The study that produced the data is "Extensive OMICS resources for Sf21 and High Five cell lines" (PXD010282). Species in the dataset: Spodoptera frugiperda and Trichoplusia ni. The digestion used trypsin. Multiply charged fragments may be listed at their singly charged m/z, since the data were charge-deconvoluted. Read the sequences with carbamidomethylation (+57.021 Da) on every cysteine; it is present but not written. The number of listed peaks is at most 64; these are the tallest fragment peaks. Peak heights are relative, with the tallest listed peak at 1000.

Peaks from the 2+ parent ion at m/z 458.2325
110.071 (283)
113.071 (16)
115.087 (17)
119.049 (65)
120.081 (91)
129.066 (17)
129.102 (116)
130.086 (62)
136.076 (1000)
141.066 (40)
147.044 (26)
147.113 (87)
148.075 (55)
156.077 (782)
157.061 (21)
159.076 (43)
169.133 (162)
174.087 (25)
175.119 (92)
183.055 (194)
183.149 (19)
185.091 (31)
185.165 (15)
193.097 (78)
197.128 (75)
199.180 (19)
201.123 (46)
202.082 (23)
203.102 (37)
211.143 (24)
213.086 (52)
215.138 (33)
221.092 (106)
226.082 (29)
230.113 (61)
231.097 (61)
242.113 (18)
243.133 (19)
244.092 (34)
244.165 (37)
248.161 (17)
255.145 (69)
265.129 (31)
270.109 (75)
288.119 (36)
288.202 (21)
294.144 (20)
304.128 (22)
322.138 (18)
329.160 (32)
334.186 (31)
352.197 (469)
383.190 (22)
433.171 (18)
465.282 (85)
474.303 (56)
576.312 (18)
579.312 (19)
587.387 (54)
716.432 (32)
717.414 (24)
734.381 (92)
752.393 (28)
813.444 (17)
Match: YGTEIPVH
Est. probability: 0.99
Not ruled out: none close
Mods: none; Mass error: +0.7 ppm; Bonds covered: 7 of 7; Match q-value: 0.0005; Observed mass: 914.450 Da; Cleavage: one end was not made by the enzyme; Residues whose order the peaks leave open: none
Peak assignments: 110.071 is immonium H, 136.076 is immonium Y, 141.066 is GT-H2O internal, 156.077 is y1, 159.076 is GT internal, 169.133 is PV-CO internal, 183.149 is IP-CO internal, 193.097 is a2, 197.128 is PV internal, 203.102 is TE-CO internal, 211.143 is IP internal, 213.086 is TE-H2O internal, 215.138 is EI-CO internal, 221.092 is b2, 231.097 is TE internal, 243.133 is EI internal, 255.145 is y2, 270.109 is GTE-H2O internal, 288.119 is GTE internal, 294.144 is a3, 304.128 is b3-H2O, 322.138 is b3, 334.186 is y3-H2O, 352.197 is y3, 433.171 is b4-H2O, 465.282 is y4, 576.312 is y5-H2O, 734.381 is y7-H2O, 752.393 is y7